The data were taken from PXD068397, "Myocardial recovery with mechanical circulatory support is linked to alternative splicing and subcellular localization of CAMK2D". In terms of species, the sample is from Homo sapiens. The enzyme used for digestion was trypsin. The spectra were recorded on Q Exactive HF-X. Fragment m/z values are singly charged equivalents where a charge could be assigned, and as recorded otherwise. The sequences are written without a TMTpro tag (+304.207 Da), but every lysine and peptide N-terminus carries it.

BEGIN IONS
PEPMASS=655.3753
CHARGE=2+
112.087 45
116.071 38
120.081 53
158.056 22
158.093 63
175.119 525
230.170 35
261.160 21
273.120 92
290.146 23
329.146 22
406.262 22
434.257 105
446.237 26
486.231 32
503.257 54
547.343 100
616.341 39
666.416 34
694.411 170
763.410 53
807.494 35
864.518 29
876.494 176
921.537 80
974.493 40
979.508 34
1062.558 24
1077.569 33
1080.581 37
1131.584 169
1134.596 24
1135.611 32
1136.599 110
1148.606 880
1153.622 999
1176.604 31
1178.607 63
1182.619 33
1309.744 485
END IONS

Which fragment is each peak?
y1 = 175.119, prec = 1309.744, y8 = 876.494, b3 = 694.411, b1 = 434.257, b2 = 547.343, y2-NH3 = 273.120, b6 = 921.537, y1-NH3 = 158.093, y5 = 503.257, y7 = 763.410, imm F = 120.081, imm R-NH3 = 112.087, y6 = 616.341, b4 = 807.494, a3 = 666.416, y5-NH3 = 486.231, b5 = 864.518, y4 = 446.237, y2 = 290.146, a1 = 406.262, int GGVD = 329.146

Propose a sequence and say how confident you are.
Q(+0.98)LFLGGVDR [99%]

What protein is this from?
ADP/ATP translocase 1 (SLC25A4, P12235), residues 97 to 105.

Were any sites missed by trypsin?
None.

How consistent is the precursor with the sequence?
Theory gives m/z 655.3754; the error is then -0.1 ppm.

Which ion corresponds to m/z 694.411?
The ion at m/z 694.411 is b3, corresponding to the first 3 residues (QLF), charge 1+.